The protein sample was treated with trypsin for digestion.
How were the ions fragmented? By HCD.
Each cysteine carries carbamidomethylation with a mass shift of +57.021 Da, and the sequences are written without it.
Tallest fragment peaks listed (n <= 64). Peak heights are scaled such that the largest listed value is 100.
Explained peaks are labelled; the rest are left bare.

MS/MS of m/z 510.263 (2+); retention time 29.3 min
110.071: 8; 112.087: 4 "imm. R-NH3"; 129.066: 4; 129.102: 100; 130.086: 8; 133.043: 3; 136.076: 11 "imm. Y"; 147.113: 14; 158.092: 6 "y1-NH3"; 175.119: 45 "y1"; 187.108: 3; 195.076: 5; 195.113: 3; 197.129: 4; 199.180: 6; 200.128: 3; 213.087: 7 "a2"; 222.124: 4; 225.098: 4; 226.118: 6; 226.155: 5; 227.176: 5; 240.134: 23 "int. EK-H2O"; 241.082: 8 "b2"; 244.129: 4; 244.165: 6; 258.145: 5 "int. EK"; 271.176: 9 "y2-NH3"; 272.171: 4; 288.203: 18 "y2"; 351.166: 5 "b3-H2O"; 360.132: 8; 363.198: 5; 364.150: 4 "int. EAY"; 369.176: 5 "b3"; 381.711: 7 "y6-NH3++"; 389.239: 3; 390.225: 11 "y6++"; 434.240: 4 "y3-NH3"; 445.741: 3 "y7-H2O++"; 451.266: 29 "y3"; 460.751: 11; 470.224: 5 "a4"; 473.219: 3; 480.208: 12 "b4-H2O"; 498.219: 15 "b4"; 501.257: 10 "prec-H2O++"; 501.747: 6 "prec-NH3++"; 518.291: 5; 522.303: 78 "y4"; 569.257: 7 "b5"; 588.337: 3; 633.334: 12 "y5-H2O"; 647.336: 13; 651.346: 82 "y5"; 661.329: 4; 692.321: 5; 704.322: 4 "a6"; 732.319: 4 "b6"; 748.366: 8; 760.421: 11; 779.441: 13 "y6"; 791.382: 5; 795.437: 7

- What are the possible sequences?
  [Gln->pyro-Glu]-QEKEAYIR, 99%

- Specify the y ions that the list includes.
  y1, y2, y3, y4, y5 and y6.

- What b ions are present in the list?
  b2, b3, b4, b5 and b6.

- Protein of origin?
  Arf-GAP with coiled-coil, ANK repeat and PH domain-containing protein 2 (ACAP2, Q15057), residues 497 to 504.